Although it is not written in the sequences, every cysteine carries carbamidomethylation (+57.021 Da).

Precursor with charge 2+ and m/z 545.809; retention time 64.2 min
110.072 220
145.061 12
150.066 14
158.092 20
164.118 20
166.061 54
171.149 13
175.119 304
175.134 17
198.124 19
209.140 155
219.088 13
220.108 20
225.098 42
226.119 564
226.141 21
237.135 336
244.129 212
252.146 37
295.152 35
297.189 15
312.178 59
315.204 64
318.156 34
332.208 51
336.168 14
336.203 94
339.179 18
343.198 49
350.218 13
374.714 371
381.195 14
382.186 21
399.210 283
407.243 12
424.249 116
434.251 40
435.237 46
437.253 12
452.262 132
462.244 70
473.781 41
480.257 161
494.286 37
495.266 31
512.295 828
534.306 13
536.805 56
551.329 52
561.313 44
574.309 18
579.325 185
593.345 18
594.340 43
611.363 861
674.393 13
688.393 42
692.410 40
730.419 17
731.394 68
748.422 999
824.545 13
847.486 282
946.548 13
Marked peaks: y1 175.119, y2 312.178, y3 399.210, y4 512.295, y5 611.363, y6 748.422, y6^2 374.714, y7 847.486, y7^2 424.249, y8^2 473.781, b2 145.061, b3 244.129, b4 343.198, b5 480.257, b6 579.325, b7 692.410, y1-17 158.092, y2-17 295.152, y3-17 382.186, y4-18 494.286, y4-17 495.266, y5-17 594.340, y6-17 731.394, b3-18 226.119, b5-18 462.244, b6-18 561.313, b7-18 674.393, a4 315.204, a5 452.262, a6 551.329, precursor-18^2 536.805, VH-28 internal 209.140, SH internal 225.098, VH internal 237.135, VVH internal 336.203, HVL internal 350.218, HVLS internal 437.253, Imm-H 110.072
ID: GSVVHVLSHR (0.99)
PTMs: none; Chemical formula: C47H79N17O13; Monoisotopic mass: 1089.6043 Da; Cleavages seen: 8 of 9; Source protein: MTOR-associated protein MEAK7 (MEAK7, Q6P9B6); Organism: Homo sapiens; Residues whose order the peaks leave open: G1-S2

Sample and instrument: The sample analysed here came from Homo sapiens. Fragmentation by HCD.